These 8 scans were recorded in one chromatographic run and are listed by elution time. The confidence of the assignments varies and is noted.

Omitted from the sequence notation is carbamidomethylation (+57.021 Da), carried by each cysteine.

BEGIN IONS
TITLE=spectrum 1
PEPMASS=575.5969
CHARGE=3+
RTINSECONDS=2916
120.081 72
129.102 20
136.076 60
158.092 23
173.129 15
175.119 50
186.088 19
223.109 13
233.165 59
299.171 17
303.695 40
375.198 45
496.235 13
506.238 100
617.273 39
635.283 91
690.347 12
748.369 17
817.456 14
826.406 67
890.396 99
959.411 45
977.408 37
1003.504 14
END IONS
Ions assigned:
136.076  imm(Y)
158.092  y1-NH3
175.119  y1
375.198  y3
496.235  b5
506.238  y4
617.273  y5-H2O
635.283  y5
748.369  y6
890.396  b9
959.411  b10-H2O
977.408  b10
Best candidate: GGIMHSYSGSLEMAER (strong, 90%)
PTMs: none
Elemental formula: C71H113N21O25S2
Bond coverage: 7 of 15

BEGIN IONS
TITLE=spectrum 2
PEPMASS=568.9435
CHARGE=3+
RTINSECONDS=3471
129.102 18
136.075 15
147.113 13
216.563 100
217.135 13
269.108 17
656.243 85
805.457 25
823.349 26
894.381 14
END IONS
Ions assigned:
129.102  y1-H2O
147.113  y1
269.108  b2
656.243  b6
805.457  y7
Best candidate: MHDSANPFVQNFVAK (strong, 90%)
PTMs: none
Elemental formula: C76H113N21O22S
Bond coverage: 4 of 14

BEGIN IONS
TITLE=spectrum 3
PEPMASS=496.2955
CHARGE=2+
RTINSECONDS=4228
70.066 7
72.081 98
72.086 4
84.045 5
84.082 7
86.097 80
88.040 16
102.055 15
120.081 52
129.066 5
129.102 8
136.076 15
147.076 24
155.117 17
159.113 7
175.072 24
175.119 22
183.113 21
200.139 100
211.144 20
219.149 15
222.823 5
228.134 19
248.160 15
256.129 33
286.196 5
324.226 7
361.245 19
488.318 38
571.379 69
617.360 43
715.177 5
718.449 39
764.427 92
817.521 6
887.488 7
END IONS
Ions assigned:
70.066  imm(P)
72.081  imm(V)
84.082  imm(K-NH3)
86.097  imm(L/I)
120.081  imm(F)
129.102  y1-H2O
147.076  a2
175.072  b2
211.144  PL internal
248.160  y2
256.129  b3-H2O
286.196  y5^2+
324.226  PLL internal
361.245  y3
571.379  y5
718.449  y6
817.521  y7
Best candidate: SSVFPLLTK (very strong, 99%)
PTMs: none
Elemental formula: C47H78N10O13
Bond coverage: 5 of 8

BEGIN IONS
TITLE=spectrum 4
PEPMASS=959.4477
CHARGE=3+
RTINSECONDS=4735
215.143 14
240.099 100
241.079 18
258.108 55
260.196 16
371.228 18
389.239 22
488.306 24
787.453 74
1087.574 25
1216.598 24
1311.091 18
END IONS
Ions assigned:
240.099  b2-H2O
241.079  b2-NH3
258.108  b2
260.196  y2
371.228  y3-H2O
389.239  y3
488.306  y4
787.453  y7
1087.574  y9
Best candidate: EQMGDNSAIAQEEEKEWNPTTVELK (strong, 90%)
PTMs: none
Elemental formula: C121H190N32O47S
Bond coverage: 6 of 24

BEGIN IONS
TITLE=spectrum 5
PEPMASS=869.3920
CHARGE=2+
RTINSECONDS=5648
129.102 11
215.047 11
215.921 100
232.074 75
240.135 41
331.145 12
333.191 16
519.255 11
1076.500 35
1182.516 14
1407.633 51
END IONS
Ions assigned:
129.102  y1-H2O
232.074  b2
331.145  b3
333.191  y2
519.255  y4
1407.633  y12
Best candidate: ACVPEDFETAVADWK (strong, 90%)
PTMs: only the fixed ones
Elemental formula: C77H112N18O26S
Bond coverage: 4 of 14

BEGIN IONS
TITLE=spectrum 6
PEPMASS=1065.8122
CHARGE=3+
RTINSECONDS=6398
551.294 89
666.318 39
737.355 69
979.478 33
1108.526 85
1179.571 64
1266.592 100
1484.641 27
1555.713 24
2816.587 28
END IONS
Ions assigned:
551.294  y4
666.318  y5
737.355  y6
979.478  y8
1108.526  y9
1179.571  y10
1266.592  y11
1484.641  y13
1555.713  y14
Best candidate: TFSSDNLSVQQQASM[Oxidation]ASMSAEELADYVNR (strong, 90%)
PTMs: oxidation on M15
Elemental formula: C131H207N37O52S2
Bond coverage: 9 of 28

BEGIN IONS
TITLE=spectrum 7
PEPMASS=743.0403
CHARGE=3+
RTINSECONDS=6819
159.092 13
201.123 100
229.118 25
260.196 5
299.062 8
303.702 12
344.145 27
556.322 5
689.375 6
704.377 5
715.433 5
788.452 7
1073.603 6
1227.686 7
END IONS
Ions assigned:
159.092  imm(W)
201.123  a2
229.118  b2
260.196  y2
344.145  b3
689.375  y6
788.452  y7
1073.603  y9
Best candidate: DLDIENGIHM[Oxidation]WVVSDNLLK (strong, 90%)
PTMs: oxidation on M10
Elemental formula: C98H155N25O32S
Bond coverage: 6 of 18

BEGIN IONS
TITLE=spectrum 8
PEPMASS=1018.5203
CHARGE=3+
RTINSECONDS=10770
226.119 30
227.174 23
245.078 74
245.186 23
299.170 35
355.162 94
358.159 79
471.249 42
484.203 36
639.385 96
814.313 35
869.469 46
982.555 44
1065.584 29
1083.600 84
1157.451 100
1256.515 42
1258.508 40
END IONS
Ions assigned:
226.119  PQ internal
227.174  y2-H2O
245.078  DE internal
245.186  y2
299.170  b4
355.162  PQE internal
358.159  IED internal
471.249  y4-H2O
484.203  PQEE internal
639.385  b7
869.469  b9
982.555  b10
1065.584  b11-H2O
1083.600  b11
Best candidate: AVAGINITEITPQEESQDEVDVLIEDLL (weak, 60%)

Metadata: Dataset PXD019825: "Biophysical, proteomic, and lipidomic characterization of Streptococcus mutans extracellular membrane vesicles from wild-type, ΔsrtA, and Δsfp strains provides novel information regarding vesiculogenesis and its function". Sample species: Streptococcus mutans serotype C. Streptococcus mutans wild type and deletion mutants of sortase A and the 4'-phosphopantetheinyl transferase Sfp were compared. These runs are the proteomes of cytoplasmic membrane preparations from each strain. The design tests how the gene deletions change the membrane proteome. Conditions of this sample: material: cytoplasmic membrane; medium: Terleckyj defined medium; genotype: sfp deletion. Proteins were digested with trypsin. The data come from Q Exactive HF.